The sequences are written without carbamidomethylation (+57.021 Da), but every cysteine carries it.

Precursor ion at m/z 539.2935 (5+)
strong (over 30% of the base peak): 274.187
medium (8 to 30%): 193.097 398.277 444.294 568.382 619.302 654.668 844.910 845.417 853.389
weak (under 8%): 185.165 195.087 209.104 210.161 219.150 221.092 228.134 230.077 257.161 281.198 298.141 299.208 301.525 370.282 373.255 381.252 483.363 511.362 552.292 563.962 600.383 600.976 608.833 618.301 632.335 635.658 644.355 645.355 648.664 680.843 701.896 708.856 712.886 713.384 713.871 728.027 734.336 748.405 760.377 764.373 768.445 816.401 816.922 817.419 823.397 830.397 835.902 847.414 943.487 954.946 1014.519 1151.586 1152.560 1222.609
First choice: KVAVIGYGSQGHAHALSLRDSGVDVR
Est. probability: 0.99
Modifications: none
Elemental formula: C116H190N38O36
Precursor error: +3.9 ppm
Intensity explained: 59%
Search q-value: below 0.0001
Protein match: Ketol-acid reductoisomerase (NADP(+)) (ilvC, A0ABY6IF96)
Peak labels: 274.187: y2; 632.335: y6; 552.292: y10++; 608.833: y11++; 644.355: y12++; 712.886: y13++; 748.405: y14++; 816.922: y15++; 563.962: y16+++; 635.658: y18+++; 654.668: y19+++; 728.027: y21+++; 299.208: b3; 398.277: b4; 511.362: b5; 568.382: b6; 257.161: y2-NH3; 210.161: b2-H2O; 281.198: b3-H2O; 381.252: b4-NH3; 370.282: a4; 483.363: a5; 193.097: GY-CO internal; 195.087: GH internal; 209.104: HA internal; 221.092: GY internal; 713.384: y13++ 13C; 817.419: y15++ 13C

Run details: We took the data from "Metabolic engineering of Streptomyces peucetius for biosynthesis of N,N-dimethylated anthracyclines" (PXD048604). organism=Streptomyces peucetius subsp. caesius. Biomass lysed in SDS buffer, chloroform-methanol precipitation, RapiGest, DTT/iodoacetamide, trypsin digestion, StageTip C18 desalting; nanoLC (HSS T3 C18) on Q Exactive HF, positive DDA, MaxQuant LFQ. Protease for the digest: trypsin. Note that the data were acquired on Q Exactive HF with HCD fragmentation.